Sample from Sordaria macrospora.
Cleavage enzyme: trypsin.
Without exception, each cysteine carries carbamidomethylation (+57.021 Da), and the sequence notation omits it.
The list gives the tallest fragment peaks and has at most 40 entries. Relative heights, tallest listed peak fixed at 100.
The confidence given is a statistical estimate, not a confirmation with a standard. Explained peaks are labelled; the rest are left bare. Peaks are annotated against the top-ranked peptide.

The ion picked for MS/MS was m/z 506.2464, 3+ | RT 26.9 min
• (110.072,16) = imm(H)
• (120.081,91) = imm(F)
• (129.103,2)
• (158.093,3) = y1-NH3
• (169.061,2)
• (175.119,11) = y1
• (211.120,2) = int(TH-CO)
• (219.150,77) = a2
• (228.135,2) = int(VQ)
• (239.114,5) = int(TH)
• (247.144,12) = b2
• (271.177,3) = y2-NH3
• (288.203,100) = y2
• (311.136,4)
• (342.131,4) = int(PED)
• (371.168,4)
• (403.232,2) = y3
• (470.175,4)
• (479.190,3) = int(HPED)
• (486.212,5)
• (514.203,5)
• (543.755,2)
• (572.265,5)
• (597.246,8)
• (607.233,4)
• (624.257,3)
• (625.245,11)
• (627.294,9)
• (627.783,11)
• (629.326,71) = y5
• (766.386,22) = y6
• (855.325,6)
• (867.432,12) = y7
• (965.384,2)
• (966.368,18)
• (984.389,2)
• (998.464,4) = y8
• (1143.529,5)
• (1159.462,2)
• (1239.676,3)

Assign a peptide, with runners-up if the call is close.
FVQGSMTHPEDLR
Assignment confidence: very high, 99%

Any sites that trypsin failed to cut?
Missed sites: 0.

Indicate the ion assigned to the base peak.
The peak at m/z 288.203 is assigned to y2, which represents the last 2 residues (LR), charge 1+.

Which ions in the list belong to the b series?
b2.

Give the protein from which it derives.
ethanolamine kinase (SMACR_04292, A0A8S9A210), residues 133 to 145.